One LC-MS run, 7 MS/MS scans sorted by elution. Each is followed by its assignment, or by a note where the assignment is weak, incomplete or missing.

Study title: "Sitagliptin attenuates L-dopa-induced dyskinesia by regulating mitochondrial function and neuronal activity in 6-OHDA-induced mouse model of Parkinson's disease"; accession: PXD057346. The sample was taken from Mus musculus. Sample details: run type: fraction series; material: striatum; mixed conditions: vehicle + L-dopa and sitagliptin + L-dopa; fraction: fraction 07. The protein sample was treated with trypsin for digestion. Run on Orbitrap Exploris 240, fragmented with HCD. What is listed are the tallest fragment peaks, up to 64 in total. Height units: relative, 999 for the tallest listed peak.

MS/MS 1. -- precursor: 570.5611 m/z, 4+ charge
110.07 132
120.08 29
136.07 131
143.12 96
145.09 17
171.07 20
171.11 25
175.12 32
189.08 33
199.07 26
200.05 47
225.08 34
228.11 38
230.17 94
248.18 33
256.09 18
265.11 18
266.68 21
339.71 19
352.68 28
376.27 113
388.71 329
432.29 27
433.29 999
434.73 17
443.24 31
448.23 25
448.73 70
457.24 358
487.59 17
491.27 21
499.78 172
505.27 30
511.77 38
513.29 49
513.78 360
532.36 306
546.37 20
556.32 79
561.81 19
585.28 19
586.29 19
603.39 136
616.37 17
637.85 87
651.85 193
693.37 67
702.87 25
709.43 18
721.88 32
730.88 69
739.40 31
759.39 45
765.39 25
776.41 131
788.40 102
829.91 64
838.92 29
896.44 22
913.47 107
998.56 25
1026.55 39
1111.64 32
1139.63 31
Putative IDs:
1) [TMT6plex]-QRFDHILYTGN[Deamidated]TAVGK[TMT6plex]	90%
Identified fragments: 376.27 -> y1; 433.29 -> y2; 532.36 -> y3; 266.68 -> y3^2; 603.39 -> y4; 776.41 -> b4; 388.71 -> b4^2; 913.47 -> b5; 457.24 -> b5^2; 1026.55 -> b6; 513.78 -> b6^2; 1139.63 -> b7; 651.85 -> b8^2; 730.88 -> b10^2; 487.59 -> b10^3; 788.40 -> b11^2; 838.92 -> b12^2; 759.39 -> b4-NH3; 896.44 -> b5-NH3; 448.23 -> b5-H2O^2; 448.73 -> b5-NH3^2; 505.27 -> b6-NH3^2; 561.81 -> b7-NH3^2; 693.37 -> b9-H2O^2; 721.88 -> b10-H2O^2; 829.91 -> b12-H2O^2; 998.56 -> a6; 1111.64 -> a7; 143.12 -> int AV-CO; 171.11 -> int AV; 265.11 -> int YT; 110.07 -> imm H; 120.08 -> imm F; 136.07 -> imm Y; 230.17 -> tag ion

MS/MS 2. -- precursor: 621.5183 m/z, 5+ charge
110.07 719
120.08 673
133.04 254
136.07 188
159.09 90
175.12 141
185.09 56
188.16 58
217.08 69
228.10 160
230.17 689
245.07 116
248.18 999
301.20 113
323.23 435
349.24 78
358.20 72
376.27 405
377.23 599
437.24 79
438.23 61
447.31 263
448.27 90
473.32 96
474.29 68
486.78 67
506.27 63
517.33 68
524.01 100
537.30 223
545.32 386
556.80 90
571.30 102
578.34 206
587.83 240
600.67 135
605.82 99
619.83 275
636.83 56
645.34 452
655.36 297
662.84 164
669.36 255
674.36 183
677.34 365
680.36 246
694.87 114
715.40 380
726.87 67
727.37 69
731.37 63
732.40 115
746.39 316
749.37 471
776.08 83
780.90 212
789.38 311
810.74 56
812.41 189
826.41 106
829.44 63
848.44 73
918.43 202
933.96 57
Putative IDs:
1) [TMT6plex]-AFWDVHRPVPGC[Carbamidomethyl]VNTTEM[Oxidation]DIRK[TMT6plex] with an M+1 precursor	80%
2) [TMT6plex]-AFWDVHRPVPGC[Carbamidomethyl]VN[Deamidated]TTEM[Oxidation]DIRK[TMT6plex]	15%
The extra dalton could be deamidation or an isotope peak.
Identified fragments for the leading candidate: 376.27 -> y1; 323.23 -> y3^2; 301.20 -> b1; 448.27 -> b2; 749.37 -> b4; 848.44 -> b5; 571.30 -> b7^2; 619.83 -> b8^2; 669.36 -> b9^2; 746.39 -> b11^2; 826.41 -> b12^2; 110.07 -> imm H; 120.08 -> imm F; 133.04 -> imm C(cam); 159.09 -> imm W; 230.17 -> tag ion

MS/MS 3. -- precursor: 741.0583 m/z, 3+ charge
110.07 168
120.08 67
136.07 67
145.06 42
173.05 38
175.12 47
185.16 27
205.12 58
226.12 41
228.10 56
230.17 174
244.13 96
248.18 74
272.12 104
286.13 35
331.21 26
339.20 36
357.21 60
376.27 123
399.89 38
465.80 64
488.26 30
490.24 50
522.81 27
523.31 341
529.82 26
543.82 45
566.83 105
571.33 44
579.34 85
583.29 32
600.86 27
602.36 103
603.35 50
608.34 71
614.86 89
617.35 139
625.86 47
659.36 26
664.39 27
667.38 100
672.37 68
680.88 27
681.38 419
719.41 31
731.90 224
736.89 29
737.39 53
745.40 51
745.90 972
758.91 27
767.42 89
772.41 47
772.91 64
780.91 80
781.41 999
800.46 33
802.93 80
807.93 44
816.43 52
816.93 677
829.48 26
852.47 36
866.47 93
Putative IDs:
1) [TMT6plex]-TLK[TMT6plex]EDSTQEAAVLN[Deamidated]GVS	90%
Identified fragments: 205.12 -> y2; 490.24 -> y5; 331.21 -> b1; 465.80 -> b4^2; 523.31 -> b5^2; 566.83 -> b6^2; 617.35 -> b7^2; 681.38 -> b8^2; 745.90 -> b9^2; 781.41 -> b10^2; 816.93 -> b11^2; 866.47 -> b12^2; 244.13 -> y3-H2O; 608.34 -> b7-H2O^2; 672.37 -> b8-H2O^2; 736.89 -> b9-H2O^2; 772.41 -> b10-H2O^2; 807.93 -> b11-H2O^2; 145.06 -> int N[Deamidated]G-CO; 173.05 -> int N[Deamidated]G; 272.12 -> int EAA; 286.13 -> int LN[Deamidated]G; 230.17 -> tag ion; 772.91 -> b10-H2O^2 13C

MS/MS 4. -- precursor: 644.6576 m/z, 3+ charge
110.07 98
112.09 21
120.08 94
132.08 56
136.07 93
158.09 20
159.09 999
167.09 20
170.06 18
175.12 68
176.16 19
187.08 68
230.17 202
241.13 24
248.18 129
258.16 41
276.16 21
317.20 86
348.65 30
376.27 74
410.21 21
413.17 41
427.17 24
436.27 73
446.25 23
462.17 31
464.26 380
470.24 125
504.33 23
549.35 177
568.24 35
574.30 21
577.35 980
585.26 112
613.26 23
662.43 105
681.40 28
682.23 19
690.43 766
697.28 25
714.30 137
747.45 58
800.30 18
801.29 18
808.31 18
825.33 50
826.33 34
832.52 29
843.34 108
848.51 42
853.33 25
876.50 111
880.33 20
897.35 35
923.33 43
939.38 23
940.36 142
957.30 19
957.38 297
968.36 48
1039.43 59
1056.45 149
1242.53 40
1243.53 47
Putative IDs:
1) [TMT6plex]-SFLIWVNEEDH[Carbamidomethyl]TR	90%
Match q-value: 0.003
Identified fragments: 175.12 -> y1; 276.16 -> y2; 470.24 -> y3; 585.26 -> y4; 714.30 -> y5; 843.34 -> y6; 957.38 -> y7; 1056.45 -> y8; 1242.53 -> y9; 317.20 -> b1; 464.26 -> b2; 577.35 -> b3; 690.43 -> b4; 876.50 -> b5; 158.09 -> y1-NH3; 568.24 -> y4-NH3; 697.28 -> y5-NH3; 348.65 -> y5-H2O^2; 825.33 -> y6-H2O; 826.33 -> y6-NH3; 413.17 -> y6-H2O^2; 939.38 -> y7-H2O; 940.36 -> y7-NH3; 1039.43 -> y8-NH3; 613.26 -> y9-NH3^2; 446.25 -> b2-H2O; 436.27 -> a2; 549.35 -> a3; 662.43 -> a4; 848.51 -> a5; 110.07 -> imm H; 112.09 -> imm R-NH3; 120.08 -> imm F; 159.09 -> imm W; 230.17 -> tag ion; 1243.53 -> y9 13C

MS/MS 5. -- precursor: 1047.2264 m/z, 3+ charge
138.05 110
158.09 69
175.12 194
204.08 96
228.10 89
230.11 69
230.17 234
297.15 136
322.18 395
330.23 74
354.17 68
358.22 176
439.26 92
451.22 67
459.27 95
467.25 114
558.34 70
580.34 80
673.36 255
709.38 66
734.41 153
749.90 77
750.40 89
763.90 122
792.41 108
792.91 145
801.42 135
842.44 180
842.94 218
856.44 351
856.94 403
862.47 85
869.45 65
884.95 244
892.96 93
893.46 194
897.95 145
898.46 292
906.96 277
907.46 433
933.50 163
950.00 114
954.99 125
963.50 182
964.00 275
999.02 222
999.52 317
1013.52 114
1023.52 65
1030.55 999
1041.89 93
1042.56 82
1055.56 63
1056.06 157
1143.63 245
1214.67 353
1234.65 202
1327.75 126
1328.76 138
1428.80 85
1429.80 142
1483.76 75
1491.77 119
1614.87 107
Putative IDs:
1) [TMT6plex]-QTVN[Deamidated]RGPGLGSTQGQTIALPAQGLIEFR	99%
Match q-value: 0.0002
Identified fragments: 175.12 -> y1; 322.18 -> y2; 451.22 -> y3; 734.41 -> y6; 862.47 -> y7; 933.50 -> y8; 467.25 -> y8^2; 1030.55 -> y9; 1143.63 -> y10; 1214.67 -> y11; 1327.75 -> y12; 1428.80 -> y13; 358.22 -> b1; 459.27 -> b2; 558.34 -> b3; 673.36 -> b4; 763.90 -> b13^2; 792.41 -> b14^2; 856.44 -> b15^2; 906.96 -> b16^2; 963.50 -> b17^2; 999.02 -> b18^2; 1055.56 -> b19^2; 158.09 -> y1-NH3; 1013.52 -> y9-NH3; 869.45 -> b6-NH3; 1023.52 -> b8-NH3; 897.95 -> b16-H2O^2; 954.99 -> b17-NH3^2; 330.23 -> a1; 230.11 -> int TQ; 297.15 -> int PAQ; 354.17 -> int PAQG; 580.34 -> int PAQGLI; 230.17 -> tag ion; 792.91 -> b14^2 13C; 856.94 -> b15^2 13C; 898.46 -> b16-H2O^2 13C; 907.46 -> b16^2 13C; 964.00 -> b17^2 13C; 999.52 -> b18^2 13C; 1056.06 -> b19^2 13C; 1328.76 -> y12 13C; 1429.80 -> y13 13C

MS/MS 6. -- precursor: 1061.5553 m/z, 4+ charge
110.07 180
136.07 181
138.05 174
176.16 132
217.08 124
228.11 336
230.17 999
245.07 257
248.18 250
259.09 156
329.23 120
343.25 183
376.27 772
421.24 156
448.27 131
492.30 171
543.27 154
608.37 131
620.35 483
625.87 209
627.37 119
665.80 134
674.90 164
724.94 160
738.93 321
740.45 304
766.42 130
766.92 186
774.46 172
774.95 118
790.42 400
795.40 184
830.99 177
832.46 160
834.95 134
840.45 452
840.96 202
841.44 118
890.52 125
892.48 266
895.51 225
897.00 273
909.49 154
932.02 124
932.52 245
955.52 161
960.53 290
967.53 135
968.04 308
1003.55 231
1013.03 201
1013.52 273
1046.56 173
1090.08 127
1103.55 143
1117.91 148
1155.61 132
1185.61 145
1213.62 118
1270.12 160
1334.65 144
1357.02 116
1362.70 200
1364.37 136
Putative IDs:
1) [TMT6plex]-LASYLDK[TMT6plex]VQALEEANN[Deamidated]DLENK[TMT6plex]IQDWYDK[TMT6plex]	40%
2) [TMT6plex]-LASYLDK[TMT6plex]VQALEEAN[Deamidated]NDLENK[TMT6plex]IQDWYDK[TMT6plex]	25%
3) [TMT6plex]-LASYLDK[TMT6plex]VQALEEANNDLENK[TMT6plex]IQDWYDK[TMT6plex] with an M+1 precursor	5%
4) [TMT6plex]-LASYLDK[TMT6plex]VQALEEANNDLEN[Deamidated]K[TMT6plex]IQDWYDK[TMT6plex]	5%
5) something unlisted	25%
Identified fragments for the leading candidate: 376.27 -> y1; 840.45 -> y4; 955.52 -> y11^2; 1013.03 -> y12^2; 1117.91 -> y22^3; 343.25 -> b1; 892.48 -> b6; 674.90 -> b8^2; 738.93 -> b9^2; 774.46 -> b10^2; 830.99 -> b11^2; 895.51 -> b12^2; 136.07 -> imm Y; 230.17 -> tag ion; 1013.52 -> y12^2 13C

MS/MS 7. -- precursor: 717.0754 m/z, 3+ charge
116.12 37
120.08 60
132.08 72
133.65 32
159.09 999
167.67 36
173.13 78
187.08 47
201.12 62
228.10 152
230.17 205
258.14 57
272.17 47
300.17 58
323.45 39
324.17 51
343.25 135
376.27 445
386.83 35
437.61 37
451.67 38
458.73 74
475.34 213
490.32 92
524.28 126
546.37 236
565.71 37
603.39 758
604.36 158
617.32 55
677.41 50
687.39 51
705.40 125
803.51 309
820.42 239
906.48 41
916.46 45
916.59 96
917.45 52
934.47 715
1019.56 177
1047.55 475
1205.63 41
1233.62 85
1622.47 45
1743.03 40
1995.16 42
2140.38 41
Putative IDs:
1) [TMT6plex]-IFNTN[Deamidated]NLWISLGAVK[TMT6plex]	95%
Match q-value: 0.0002
Identified fragments: 376.27 -> y1; 475.34 -> y2; 546.37 -> y3; 603.39 -> y4; 803.51 -> y6; 916.59 -> y7; 343.25 -> b1; 490.32 -> b2; 604.36 -> b3; 705.40 -> b4; 820.42 -> b5; 934.47 -> b6; 1047.55 -> b7; 1233.62 -> b8; 687.39 -> b4-H2O; 916.46 -> b6-H2O; 917.45 -> b6-NH3; 677.41 -> a4; 906.48 -> a6; 1019.56 -> a7; 1205.63 -> a8; 173.13 -> int IS-CO; 201.12 -> int IS; 258.14 -> int SLG; 272.17 -> int LW-CO; 300.17 -> int LW; 120.08 -> imm F; 159.09 -> imm W; 230.17 -> tag ion